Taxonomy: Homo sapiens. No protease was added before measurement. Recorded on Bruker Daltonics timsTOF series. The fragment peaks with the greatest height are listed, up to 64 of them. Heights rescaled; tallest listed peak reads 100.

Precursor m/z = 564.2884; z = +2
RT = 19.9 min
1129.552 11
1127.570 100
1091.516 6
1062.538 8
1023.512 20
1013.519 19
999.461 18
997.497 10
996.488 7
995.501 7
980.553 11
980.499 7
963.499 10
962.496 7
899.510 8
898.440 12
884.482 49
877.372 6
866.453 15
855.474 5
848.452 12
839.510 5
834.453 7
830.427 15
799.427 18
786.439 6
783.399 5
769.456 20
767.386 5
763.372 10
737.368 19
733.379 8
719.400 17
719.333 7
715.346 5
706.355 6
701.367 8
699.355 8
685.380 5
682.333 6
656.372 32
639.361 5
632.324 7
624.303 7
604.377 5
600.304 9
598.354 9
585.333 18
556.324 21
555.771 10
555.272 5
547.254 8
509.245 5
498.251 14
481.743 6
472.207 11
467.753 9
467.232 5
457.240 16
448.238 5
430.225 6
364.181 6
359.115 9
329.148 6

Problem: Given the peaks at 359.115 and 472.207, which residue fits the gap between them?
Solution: Peak-to-peak difference 113.092; matches leucine or isoleucine (L/I), residue mass 113.084.

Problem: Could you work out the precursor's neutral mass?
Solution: 1126.562 Da, which is the difference m/z − 1.00728 multiplied by 2.

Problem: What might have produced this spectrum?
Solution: NEDLAKKYF, 99%

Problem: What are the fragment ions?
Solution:
ion	m/z
precursor	1127.570
y7	884.482
y5	656.372
y6	769.456
y8	1013.519
b7	799.427
y4	585.333
y3	457.240
y7-H2O	866.453
y8-H2O++	498.251
b4	472.207
precursor-NH3++	555.771
b3	359.115
b8	962.496
y8-NH3	996.488
y8-H2O	995.501
y2	329.148
b8++	481.743
precursor-H2O++	555.272
y5-NH3	639.361

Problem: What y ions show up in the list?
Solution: y2, y3, y4, y5, y6, y7 and y8.

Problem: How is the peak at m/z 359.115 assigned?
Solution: Ion: b3. m/z: 359.115. Corresponds to the first 3 residues (NED), charge 1+.

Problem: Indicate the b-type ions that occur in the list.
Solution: b3, b4, b7 and b8.